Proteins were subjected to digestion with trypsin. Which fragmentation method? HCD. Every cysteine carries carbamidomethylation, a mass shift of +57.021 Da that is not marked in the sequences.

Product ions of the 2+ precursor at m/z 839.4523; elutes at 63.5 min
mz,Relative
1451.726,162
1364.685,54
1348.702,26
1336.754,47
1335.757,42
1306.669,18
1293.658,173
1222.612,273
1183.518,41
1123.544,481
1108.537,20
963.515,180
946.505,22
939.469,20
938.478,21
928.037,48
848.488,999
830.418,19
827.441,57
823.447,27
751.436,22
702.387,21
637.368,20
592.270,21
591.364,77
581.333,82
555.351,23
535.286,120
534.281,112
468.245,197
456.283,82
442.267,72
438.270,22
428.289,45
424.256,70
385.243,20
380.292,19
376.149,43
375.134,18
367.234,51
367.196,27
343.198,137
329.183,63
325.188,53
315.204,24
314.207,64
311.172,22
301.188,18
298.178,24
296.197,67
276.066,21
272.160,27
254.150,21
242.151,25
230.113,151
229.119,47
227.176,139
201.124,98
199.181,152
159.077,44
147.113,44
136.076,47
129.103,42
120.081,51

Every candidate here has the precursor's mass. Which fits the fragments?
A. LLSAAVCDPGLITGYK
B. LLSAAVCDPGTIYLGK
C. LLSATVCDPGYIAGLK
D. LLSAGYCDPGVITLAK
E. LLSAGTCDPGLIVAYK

Best fit: A

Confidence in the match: 99%
Ion assignments:
y1-H2O	129.103
Imm-Y	136.076
y1	147.113
internal SA	159.077
a2	199.181
internal LS	201.124
b2	227.176
internal SAA	230.113
internal AAV	242.151
internal LSA-H2O	254.150
internal LSA	272.160
internal CD	276.066
b3-H2O	296.197
b3	314.207
internal SAAV	329.183
internal LSAA	343.198
y3	367.196
b4-H2O	367.234
internal VCD	375.134
b4	385.243
a5	428.289
b5-H2O	438.270
b5	456.283
y4	468.245
b6	555.351
y5	581.333
y7	751.436
y8	848.488
y9	963.515
y10	1123.544
y11	1222.612
y12	1293.658
y13	1364.685
y14	1451.726